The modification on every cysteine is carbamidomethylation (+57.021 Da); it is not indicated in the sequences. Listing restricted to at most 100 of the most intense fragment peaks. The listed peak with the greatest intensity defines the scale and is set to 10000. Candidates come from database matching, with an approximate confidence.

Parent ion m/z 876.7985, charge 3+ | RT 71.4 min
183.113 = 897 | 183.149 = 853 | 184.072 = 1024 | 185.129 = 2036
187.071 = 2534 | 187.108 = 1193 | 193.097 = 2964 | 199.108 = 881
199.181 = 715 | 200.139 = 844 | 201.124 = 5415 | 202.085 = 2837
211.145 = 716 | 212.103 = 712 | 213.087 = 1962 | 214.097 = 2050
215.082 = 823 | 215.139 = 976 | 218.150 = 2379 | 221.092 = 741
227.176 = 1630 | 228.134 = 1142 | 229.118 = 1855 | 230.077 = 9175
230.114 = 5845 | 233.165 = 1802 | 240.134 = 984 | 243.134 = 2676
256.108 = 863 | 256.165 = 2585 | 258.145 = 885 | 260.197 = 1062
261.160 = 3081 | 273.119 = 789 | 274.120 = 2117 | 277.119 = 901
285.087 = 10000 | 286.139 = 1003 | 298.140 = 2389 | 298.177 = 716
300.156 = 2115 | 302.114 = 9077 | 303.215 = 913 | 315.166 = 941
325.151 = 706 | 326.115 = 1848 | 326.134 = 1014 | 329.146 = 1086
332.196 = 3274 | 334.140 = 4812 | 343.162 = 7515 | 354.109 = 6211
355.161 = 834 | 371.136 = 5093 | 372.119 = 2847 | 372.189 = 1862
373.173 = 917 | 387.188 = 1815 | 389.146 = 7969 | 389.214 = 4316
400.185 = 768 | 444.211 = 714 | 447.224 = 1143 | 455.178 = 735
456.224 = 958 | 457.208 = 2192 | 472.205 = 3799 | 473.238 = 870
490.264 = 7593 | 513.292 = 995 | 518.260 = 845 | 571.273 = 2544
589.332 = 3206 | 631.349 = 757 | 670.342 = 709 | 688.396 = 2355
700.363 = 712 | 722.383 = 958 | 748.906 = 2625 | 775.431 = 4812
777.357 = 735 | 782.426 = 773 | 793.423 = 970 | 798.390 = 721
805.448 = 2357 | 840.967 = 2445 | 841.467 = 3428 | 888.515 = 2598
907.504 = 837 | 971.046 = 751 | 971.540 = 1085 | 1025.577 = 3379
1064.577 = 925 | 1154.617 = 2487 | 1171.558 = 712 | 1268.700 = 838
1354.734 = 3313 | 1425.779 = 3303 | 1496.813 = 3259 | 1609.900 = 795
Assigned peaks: b2 (302.11), b3 (389.15), y5 (490.26), AAS internal (230.11), y2-NH3 (201.12), b3-H2O (371.14), GEF internal (334.14), y8 (775.43), y4 (389.21), y17^2 13C (841.47), y10 (1025.58), y13 (1354.73), y14 (1425.78), y3 (332.20), y15 (1496.81), y6 (589.33), y15^2 (748.91), y9 (888.52), ALA internal (256.17), y11 (1154.62), y17^2 (840.97), y2 (218.15), y16^2 (805.45), y7 (688.40), a2 (274.12), LGE internal (300.16), y4-NH3 (372.19), SLGE internal (387.19), LGEF internal (447.22), y19^2 13C (971.54), y10^2 (513.29), SLG-H2O internal (240.13), y3-NH3 (315.17), DSLG internal (373.17), SLG internal (258.15), y5-NH3 (473.24), y2-H2O (200.14), y16 (1609.90), TGN internal (273.12), y19^2 (971.05), AAS-H2O internal (212.10)
Top candidate: WDSLGEFLALAASLEHLSVVTGNAK
Match confidence: very high, 99%
PTMs: none | Chemical formula: C119H186N30O37 | Matched intensity: 52% | Backbone bonds with an ion: 18 of 24 | Measured neutral mass: 2627.374 Da

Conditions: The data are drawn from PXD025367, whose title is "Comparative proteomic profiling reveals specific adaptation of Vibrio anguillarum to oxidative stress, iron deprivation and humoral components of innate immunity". Sample: Vibrio anguillarum. Proteolysis was carried out with trypsin. Acquired on Q Exactive with HCD.